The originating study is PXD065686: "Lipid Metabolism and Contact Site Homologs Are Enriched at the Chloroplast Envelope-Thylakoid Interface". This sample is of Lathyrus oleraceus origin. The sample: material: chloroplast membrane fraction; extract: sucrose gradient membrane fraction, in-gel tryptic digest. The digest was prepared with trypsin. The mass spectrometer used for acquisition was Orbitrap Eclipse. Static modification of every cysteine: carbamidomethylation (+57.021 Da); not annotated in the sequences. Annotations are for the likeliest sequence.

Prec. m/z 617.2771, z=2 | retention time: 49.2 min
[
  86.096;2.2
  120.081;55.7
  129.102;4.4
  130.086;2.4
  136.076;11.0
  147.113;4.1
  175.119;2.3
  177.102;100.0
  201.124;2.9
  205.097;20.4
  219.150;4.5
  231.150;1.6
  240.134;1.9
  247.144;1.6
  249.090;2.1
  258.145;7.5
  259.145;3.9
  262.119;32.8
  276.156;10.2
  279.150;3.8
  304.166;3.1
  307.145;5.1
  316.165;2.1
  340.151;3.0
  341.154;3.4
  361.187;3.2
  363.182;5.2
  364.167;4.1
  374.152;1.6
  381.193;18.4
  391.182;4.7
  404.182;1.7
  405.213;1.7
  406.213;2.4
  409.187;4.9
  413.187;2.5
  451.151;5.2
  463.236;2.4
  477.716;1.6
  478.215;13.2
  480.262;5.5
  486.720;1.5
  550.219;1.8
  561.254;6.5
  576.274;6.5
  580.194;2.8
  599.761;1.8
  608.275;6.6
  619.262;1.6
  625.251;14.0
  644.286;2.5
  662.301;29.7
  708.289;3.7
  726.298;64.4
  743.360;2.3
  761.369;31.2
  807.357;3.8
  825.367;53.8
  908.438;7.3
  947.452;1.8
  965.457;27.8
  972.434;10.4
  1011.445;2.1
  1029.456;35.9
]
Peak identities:
ion	m/z
y1	147.113
y2	276.156
y3	391.182
y4	478.215
y5	625.251
y6	726.298
y7	825.367
y7(2+)	413.187
y8	972.434
y8(2+)	486.720
y9	1029.456
b2	205.097
b3	262.119
b4	409.187
y1-H2O	129.102
y1-NH3	130.086
y2-H2O	258.145
y3-NH3	374.152
y5-CH4SO	561.254
y6-CH4SO	662.301
y6-H2O	708.289
y7-CH4SO	761.369
y7-H2O	807.357
y7-H2O(2+)	404.182
y8-CH4SO	908.438
y8-H2O(2+)	477.716
y9-CH4SO	965.457
y9-H2O	1011.445
a2	177.102
a4	381.193
precursor-H2O(2+)	608.275
int VT	201.124
int FV-CO	219.150
int FV	247.144
int TM[Oxidation]	249.090
int GFV	304.166
int GFVT	405.213
int TM[Oxidation]SD	451.151
Imm-F	120.081
Candidate: GFGFVTM[Oxidation]SDEK (confidence 0.99)
Chemical formula: C54H80N12O19S
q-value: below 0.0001
Measured neutral mass: 1232.540 Da